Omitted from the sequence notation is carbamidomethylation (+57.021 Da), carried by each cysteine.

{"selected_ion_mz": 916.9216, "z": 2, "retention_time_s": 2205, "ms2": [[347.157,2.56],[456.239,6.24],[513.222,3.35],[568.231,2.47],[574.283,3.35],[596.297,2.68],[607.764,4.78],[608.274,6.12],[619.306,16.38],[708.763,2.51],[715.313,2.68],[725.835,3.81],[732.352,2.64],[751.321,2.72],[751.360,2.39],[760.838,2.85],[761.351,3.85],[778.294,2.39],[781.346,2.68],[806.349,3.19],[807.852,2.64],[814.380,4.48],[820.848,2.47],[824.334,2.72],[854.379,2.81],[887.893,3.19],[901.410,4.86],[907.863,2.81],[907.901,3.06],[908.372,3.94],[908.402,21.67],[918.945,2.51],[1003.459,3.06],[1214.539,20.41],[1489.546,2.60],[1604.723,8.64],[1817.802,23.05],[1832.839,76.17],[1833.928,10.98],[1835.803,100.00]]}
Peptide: DILNYPDTSSASEHQR
P(correct): 0.90
Calculated mass: 1831.8337 Da
Mass error: -2.7 ppm
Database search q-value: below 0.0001
Protein match: Uncharacterized protein LOC109089169 isoform X1 (LOC109089169, A0A9R0BAC7)
Precursor neutral mass: 1831.829 Da
Residues the ladder does not order: D1-I2, L3-N4, P6-T8, S10-R16
Peak identities:
precursor+ 1832.839
precursor-NH3++ 908.402
y11+ 1214.539
b5+ 619.306
y14+ 1604.723
b4+ 456.239
y8+ 901.410
y11++ 607.764
y7+ 814.380
precursor-H2O++ 907.901
int TSSA 347.157
b15-H2O++ 820.848

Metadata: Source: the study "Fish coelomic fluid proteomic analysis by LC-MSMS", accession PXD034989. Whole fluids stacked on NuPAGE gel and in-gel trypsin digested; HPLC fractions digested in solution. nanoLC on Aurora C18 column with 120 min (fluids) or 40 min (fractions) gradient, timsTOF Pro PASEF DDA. Protein cleavage by trypsin. Spectra from timsTOF Pro.